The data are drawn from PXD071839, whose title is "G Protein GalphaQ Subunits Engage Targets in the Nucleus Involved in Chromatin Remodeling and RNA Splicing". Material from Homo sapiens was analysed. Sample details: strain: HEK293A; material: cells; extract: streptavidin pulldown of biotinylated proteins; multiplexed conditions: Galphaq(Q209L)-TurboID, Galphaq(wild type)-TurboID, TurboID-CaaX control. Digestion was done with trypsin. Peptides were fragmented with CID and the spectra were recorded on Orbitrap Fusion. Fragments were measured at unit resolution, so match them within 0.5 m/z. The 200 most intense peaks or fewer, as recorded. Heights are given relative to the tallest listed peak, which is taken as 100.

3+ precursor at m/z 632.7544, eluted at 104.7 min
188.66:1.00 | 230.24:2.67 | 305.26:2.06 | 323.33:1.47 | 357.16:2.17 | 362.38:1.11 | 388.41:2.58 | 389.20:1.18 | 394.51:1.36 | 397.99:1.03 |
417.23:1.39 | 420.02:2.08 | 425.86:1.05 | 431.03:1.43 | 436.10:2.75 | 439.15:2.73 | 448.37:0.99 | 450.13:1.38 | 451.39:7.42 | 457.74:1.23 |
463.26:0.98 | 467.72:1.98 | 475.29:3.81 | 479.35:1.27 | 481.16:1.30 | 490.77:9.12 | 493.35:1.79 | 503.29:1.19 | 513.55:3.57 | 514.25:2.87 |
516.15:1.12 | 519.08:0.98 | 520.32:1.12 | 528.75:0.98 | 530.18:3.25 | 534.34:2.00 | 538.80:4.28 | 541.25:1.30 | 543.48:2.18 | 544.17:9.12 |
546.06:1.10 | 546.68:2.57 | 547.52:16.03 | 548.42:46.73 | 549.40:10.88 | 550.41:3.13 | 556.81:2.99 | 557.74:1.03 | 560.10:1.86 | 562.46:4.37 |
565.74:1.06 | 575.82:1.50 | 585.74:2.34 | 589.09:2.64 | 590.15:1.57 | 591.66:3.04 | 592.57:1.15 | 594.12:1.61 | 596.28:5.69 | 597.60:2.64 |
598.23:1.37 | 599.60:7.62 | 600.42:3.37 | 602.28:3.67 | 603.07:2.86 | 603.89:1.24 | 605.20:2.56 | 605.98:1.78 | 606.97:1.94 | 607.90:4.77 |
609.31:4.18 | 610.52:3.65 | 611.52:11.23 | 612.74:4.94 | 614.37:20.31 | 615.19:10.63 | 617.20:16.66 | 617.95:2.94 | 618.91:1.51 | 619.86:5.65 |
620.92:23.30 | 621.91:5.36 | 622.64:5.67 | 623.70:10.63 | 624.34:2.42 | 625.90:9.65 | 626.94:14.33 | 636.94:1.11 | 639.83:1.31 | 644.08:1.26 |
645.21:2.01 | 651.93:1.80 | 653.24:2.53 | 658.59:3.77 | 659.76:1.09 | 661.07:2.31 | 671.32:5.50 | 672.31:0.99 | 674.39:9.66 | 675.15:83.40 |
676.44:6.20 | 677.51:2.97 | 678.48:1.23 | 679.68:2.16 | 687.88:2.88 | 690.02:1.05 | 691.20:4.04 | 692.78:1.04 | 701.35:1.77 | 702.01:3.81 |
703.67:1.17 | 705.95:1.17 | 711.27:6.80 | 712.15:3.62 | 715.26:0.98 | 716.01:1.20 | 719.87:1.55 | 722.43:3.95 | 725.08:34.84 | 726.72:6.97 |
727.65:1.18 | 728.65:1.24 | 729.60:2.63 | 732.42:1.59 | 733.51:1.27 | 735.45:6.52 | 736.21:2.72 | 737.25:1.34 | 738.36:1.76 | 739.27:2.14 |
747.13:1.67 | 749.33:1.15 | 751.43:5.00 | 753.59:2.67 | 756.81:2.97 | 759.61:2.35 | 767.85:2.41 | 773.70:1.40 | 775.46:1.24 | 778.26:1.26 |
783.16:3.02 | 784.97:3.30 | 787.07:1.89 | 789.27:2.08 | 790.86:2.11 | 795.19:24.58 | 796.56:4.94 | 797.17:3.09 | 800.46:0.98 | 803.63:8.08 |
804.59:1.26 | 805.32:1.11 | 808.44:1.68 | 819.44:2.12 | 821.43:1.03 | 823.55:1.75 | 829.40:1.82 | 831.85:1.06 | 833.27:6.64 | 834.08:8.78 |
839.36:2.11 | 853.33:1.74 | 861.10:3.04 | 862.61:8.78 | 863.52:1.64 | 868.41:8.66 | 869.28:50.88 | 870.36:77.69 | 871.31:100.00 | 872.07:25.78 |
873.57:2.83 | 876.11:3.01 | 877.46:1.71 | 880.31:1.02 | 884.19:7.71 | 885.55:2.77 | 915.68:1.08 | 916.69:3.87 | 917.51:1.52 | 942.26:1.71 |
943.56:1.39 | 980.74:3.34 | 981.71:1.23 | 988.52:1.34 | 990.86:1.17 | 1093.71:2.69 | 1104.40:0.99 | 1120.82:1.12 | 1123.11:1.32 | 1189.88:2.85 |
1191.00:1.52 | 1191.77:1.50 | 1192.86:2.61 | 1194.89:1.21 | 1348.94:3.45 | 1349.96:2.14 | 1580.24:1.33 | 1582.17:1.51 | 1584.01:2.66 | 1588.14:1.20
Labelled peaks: 451.39 [y1], 548.42 [y2], 980.74 [y3], 490.77 [y3^2], 1093.71 [y4], 547.52 [y4^2], 611.52 [y5^2], 475.29 [b2], 562.46 [b3], 803.63 [b5], 916.69 [b6], 1348.94 [b7], 675.15 [b7^2], 626.94 [precursor-18^3], 549.40 [y2 isotope], 804.59 [b5 isotope], 917.51 [b6 isotope], 981.71 [y3 isotope], 1349.96 [b7 isotope]
Best hit: (tmtpro)-GLSLQIK(tmtpro)PK(tmtpro) 99%
Mass error: +1.3 ppm
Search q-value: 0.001
Source protein: Transformation/transcription domain-associated protein (TRRAP, Q9Y4A5)
Location: 2718-2726
Neutral mass: 1895.241 Da
Order not shown by the fragments: G1-L2